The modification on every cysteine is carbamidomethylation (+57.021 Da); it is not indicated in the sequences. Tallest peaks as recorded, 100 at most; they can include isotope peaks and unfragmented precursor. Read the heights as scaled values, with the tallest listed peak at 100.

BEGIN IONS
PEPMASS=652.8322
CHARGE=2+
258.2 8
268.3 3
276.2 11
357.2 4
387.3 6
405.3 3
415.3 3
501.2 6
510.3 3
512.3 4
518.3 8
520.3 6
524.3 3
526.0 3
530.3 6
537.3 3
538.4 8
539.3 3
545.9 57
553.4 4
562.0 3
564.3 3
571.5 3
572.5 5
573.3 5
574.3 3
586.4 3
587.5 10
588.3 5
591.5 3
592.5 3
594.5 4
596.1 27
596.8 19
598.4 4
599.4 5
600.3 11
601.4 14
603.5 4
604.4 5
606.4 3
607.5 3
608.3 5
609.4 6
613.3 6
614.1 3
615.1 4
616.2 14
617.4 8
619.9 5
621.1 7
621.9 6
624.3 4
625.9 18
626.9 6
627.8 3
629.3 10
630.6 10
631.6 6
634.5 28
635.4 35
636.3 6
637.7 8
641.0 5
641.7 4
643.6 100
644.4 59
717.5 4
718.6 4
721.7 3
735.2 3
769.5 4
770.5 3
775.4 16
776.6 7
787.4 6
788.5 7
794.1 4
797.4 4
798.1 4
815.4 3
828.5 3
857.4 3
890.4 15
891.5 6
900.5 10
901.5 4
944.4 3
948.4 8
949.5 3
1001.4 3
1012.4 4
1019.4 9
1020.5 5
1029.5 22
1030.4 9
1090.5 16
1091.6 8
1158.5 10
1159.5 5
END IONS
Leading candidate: LTAEDKELEEK, almost certain
PTMs: none | Chemical formula: C55H93N13O23 | Monoisotopic mass: 1303.6507 Da | Error: -0.7 ppm | Intensity explained: 41% | Cleavages seen: 8 of 10 | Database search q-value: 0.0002
Identified fragments: 276.2 = y2; 405.3 = y3; 415.3 = b4; 518.3 = y4; 530.3 = b5; 545.9 = y9(2+); 587.5 = y10-H2O(2+); 629.3 = y5-H2O; 643.6 = prec-H2O(2+); 775.4 = y6; 776.6 = y6+i; 787.4 = b7; 890.4 = y7; 891.5 = y7+i; 900.5 = b8; 901.5 = b8+i; 1012.4 = b9-NH3; 1019.4 = y8; 1020.5 = y8+i; 1029.5 = b9; 1030.4 = b9+i; 1090.5 = y9; 1091.6 = y9+i; 1158.5 = b10; 1159.5 = b10+i

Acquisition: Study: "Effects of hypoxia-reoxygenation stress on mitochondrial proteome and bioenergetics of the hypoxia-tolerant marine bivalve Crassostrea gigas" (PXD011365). Species: Magallana gigas. The sample was digested using trypsin. Fragment tolerance: 0.5 m/z.